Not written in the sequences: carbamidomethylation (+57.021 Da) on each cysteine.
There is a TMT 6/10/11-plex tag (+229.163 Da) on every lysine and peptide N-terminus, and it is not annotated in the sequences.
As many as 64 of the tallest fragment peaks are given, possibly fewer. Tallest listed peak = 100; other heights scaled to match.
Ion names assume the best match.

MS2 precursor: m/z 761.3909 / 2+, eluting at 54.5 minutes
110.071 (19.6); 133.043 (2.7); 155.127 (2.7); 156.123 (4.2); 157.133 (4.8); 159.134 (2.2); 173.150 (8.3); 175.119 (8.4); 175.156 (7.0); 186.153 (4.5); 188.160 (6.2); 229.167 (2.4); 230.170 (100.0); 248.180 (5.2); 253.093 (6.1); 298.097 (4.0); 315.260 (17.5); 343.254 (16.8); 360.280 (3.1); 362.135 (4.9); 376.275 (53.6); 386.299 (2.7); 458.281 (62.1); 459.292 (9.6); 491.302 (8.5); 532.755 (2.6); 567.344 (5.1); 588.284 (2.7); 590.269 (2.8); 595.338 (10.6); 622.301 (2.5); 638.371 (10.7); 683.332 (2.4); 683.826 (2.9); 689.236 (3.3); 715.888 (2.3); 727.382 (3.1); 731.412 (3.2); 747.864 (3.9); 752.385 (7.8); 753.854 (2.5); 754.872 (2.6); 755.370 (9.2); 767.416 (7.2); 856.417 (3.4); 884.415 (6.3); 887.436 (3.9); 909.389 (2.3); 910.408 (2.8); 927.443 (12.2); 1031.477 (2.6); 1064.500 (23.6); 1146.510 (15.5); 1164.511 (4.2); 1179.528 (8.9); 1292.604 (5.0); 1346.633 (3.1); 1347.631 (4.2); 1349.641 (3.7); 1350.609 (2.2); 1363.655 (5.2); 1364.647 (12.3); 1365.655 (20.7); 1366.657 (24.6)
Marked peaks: y1 +K 376.275 | y2 +D 491.302 | y3 +F 638.371 | y4 +E 767.416 | y5 +C 927.443 | y6 +H 1064.500 | y6^2 532.755 | y7 +N(+0.98) 1179.528 | y7^2 590.269 | b1 +I 343.254 | b2 +N(+0.98) 458.281 | b3 +H 595.338 | b4 +C 755.370 | b5 +E 884.415 | b6 +F 1031.477 | b7 +D 1146.510 | a1 315.260 | a3 567.344 | a5 856.417 | parent-H2O^2 752.385 | N(+0.98)H internal 253.093 | HC internal 298.097 | immonium H 110.071 | immonium C(cam) 133.043 | cleaved tag 230.170
Possible identities: {"IN(+0.98)HCEFDK": "99%"}
Modified residues: deamidation on N2; Elemental formula: C61[13C]8H106N14[15N]2O20S; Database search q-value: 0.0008

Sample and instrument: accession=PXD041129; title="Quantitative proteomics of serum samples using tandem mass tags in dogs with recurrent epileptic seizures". Source organism: Canis lupus. Sample conditions: material: serum. Digestion of the proteins employed trypsin. These spectra were measured on Q Exactive.